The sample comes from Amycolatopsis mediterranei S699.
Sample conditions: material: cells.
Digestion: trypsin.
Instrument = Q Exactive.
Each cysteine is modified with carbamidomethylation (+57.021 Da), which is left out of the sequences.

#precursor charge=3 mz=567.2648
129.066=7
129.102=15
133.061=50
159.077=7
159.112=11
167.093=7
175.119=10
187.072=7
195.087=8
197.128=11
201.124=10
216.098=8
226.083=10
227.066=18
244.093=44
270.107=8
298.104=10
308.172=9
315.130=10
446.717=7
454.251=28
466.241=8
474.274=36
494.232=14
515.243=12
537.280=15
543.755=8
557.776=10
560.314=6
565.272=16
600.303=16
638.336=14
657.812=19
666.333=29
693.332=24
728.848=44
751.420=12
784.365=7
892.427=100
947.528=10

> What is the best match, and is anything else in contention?
DQAADLGHPEPDHAAR, probability 99%

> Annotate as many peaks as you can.
mz,ion
892.43,y8
244.09,b2
728.85,y14++
666.33,y6
454.25,y4
693.33,y13++
657.81,y12++
227.07,b2-NH3
600.30,y11++
515.24,y9++
315.13,b3
298.10,b3-NH3
175.12,y1
226.08,b2-H2O
308.17,internal LGH
543.76,y10++
195.09,internal GH
216.10,a2
446.72,y8++
784.37,y15-NH3++
167.09,internal GH-CO
187.07,internal AD
159.08,internal AD-CO

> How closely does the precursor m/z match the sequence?
The computed m/z is 567.2643; the error is therefore +0.9 ppm.

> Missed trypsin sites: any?
Zero.

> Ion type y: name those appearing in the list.
y1, y4, y6, y8, y9, y10, y11, y12, y13 and y14.

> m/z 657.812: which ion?
Peak at m/z 657.812, assigned y12++: the last 12 residues (DLGHPEPDHAAR), charge 2+.